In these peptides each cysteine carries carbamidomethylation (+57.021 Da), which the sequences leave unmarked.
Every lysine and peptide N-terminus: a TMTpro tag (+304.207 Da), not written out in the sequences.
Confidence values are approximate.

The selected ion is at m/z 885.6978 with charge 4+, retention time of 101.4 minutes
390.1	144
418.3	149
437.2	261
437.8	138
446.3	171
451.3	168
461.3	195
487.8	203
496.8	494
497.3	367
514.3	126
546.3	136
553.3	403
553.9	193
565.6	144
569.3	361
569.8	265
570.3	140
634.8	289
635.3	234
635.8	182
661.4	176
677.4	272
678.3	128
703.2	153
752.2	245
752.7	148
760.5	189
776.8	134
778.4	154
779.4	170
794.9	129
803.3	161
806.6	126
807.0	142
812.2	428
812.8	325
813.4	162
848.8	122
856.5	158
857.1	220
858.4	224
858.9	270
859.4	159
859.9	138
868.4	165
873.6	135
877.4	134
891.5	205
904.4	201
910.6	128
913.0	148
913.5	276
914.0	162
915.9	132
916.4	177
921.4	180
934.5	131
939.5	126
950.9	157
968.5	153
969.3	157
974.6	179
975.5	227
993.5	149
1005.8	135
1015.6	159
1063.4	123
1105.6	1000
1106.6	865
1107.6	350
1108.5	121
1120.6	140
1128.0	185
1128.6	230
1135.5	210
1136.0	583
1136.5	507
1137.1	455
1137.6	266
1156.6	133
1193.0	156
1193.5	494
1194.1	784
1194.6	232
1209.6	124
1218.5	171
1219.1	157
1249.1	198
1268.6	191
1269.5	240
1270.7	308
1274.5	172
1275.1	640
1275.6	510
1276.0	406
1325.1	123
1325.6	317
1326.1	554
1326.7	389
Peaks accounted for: y3 = 390.1; b1 = 418.3; y4 = 461.3; b3 = 546.3; y10++ = 553.3; y6 = 661.4; b4 = 677.4; b4 isotope = 678.3; b5-H2O = 760.5; b5 = 778.4; y15++ = 858.4; b6 = 891.5; b15++ = 913.0; y8 = 921.4; b7-H2O = 974.6; b18++ = 1063.4; y10 = 1105.6; y10 isotope = 1106.6; y21++ = 1136.0; b19++ = 1136.5; y22++ = 1193.5; y11 = 1268.6; b9 = 1270.7; y23++ = 1274.5; y24++ = 1325.6
Best match: LAGMTLTYDPTTAAIQN[Deamidated]GFYPSPYSIATNR
How sure: 85%
Mods: deamidation on N17
Elemental formula: C153[13C]7H244N36[15N]2O50S
Calculated monoisotopic mass: 3538.7615 Da
Error: +0.2 ppm
Cleavages seen: 16 of 29
Species: Homo sapiens
Neutral mass: 3538.762 Da
Residues whose order the peaks leave open: A2-G3, P10-I15, Q16-G18, P21-S22, P23-Y24, S25-I26, T28-R30

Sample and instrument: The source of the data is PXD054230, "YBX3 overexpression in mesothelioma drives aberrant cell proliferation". Species of origin: Homo sapiens. Conditions of this sample: material: cultured cells; mixed conditions: mesothelioma patient-derived cell lines 7T, 8T, 13T and healthy primary control cells. Proteolysis was carried out with trypsin. The peptide ions were fragmented by CID; the mass spectrometer was Orbitrap Fusion Lumos. Low-resolution MS/MS; allow 0.5 m/z on fragment masses.